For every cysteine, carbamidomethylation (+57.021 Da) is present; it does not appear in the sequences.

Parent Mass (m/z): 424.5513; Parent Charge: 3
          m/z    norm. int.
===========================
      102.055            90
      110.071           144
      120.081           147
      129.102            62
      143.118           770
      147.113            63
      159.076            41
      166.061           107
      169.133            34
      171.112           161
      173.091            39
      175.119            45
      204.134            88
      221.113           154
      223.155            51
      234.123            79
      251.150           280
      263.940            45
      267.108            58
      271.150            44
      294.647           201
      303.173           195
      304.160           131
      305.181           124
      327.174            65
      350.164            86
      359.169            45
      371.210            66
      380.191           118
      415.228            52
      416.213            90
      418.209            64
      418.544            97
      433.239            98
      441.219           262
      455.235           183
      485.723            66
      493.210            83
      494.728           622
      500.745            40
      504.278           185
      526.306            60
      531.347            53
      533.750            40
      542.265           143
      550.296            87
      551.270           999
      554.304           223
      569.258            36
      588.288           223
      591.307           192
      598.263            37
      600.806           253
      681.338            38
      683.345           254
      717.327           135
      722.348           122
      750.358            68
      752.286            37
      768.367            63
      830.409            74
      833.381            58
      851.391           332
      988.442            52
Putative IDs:
- AVIHEMSAQTGK, probability 0.99
Modifications: none | Formula: C53H90N16O18S | Monoisotopic mass: 1270.6340 Da | Precursor error: -1.5 ppm | Share of listed intensity explained: 63% | Bond coverage: 11 of 11 | Observed mass: 1270.632 Da
Matched peaks: 147.113 y1 | 204.134 y2 | 305.181 y3 | 433.239 y4 | 504.278 y5 | 591.307 y6 | 722.348 y7 | 851.391 y8 | 988.442 y9 | 494.728 y9^2 | 551.270 y10^2 | 600.806 y11^2 | 171.112 b2 | 550.296 b5 | 681.338 b6 | 768.367 b7 | 129.102 y1-H2O | 415.228 y4-H2O | 416.213 y4-NH3 | 833.381 y8-H2O | 485.723 y9-H2O^2 | 542.265 y10-H2O^2 | 750.358 b7-H2O | 143.118 a2 | 418.544 prec-H2O^3 | 159.076 int. SA | 223.155 int. IH-CO | 251.150 int. IH | 267.108 int. HE | 380.191 int. IHE | 102.055 E immonium | 110.071 H immonium

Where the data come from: The sample: run type: standard. Fragmentation used: HCD. These are synthetic peptides, not a digest.